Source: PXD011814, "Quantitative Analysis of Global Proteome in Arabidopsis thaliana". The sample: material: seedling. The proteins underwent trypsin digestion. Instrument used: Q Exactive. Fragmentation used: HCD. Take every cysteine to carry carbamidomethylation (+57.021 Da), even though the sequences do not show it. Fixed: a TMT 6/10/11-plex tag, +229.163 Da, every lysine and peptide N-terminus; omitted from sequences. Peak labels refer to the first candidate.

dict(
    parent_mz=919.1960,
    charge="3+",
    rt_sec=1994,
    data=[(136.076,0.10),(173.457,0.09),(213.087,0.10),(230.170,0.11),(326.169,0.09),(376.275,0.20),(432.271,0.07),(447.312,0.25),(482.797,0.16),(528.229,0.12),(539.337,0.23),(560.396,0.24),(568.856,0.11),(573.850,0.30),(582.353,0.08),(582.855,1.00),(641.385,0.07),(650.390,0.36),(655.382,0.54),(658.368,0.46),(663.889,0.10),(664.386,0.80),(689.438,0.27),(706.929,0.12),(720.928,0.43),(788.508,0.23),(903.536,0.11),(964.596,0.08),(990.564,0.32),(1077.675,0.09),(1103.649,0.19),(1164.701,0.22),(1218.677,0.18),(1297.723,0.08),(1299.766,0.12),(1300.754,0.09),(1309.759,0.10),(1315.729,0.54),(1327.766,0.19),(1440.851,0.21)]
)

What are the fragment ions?
y1 at 376.275 | y2 at 447.312 | y3 at 560.396 | y4 at 689.438 | y5 at 788.508 | y6 at 903.536 | y7 at 990.564 | y8 at 1103.649 | y9 at 1218.677 | y10 at 1315.729 | y10^2 at 658.368 | b3^2 at 432.271 | b4^2 at 482.797 | b5 at 1077.675 | b5^2 at 539.337 | b6 at 1164.701 | b6^2 at 582.855 | b7 at 1327.766 | b7^2 at 664.386 | b8 at 1440.851 | b8^2 at 720.928 | y10-H2O at 1297.723 | b6-H2O^2 at 573.850 | b7-H2O at 1309.759 | b7-H2O^2 at 655.382 | a7 at 1299.766 | int(PD) at 213.087 | int(LPD) at 326.169 | int(PDLSD) at 528.229 | Y immonium at 136.076 | tag ion at 230.170

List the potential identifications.
KFETLSYLPDLSDVELAK
Chance of being right: 99%

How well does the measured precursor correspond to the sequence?
The m/z should be 919.1961 in theory, so the error is -0.1 ppm.

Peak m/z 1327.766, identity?
The ion observed at m/z 1327.766 is b7. It represents the first 7 residues (KFETLSY), charge 1+.

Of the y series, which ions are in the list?
y1, y2, y3, y4, y5, y6, y7, y8, y9 and y10.